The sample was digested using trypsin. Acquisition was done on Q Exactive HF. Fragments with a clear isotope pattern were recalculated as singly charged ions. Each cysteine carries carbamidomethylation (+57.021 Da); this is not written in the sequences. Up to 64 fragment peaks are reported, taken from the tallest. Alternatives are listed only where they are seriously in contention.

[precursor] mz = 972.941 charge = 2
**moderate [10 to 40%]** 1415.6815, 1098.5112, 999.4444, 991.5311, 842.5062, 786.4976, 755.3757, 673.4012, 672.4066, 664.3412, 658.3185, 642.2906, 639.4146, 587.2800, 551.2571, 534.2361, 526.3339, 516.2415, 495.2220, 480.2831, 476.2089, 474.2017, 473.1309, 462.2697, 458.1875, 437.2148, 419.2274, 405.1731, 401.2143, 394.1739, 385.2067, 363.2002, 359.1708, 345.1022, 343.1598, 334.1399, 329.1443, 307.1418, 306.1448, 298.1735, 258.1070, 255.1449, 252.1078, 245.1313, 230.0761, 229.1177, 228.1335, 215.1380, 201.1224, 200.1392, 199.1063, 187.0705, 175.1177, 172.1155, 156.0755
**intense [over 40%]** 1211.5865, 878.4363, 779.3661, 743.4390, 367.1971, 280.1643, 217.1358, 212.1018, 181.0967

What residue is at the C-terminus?
The residue is lysine (K).

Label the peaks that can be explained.
307.14 y2 +CK; 394.17 y3 +S; 495.22 y4 +T; 642.29 y5 +F; 755.38 y6 +I; 999.44 y8 +ED; 1098.51 y9 +V; 1211.59 y10 +L; 245.13 b2 +ML; 359.17 b3 +N; 474.20 b4 +D; 217.14 a2; 343.16 int LND

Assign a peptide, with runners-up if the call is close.
1. MLNDMELVEDIFTSCK (99%)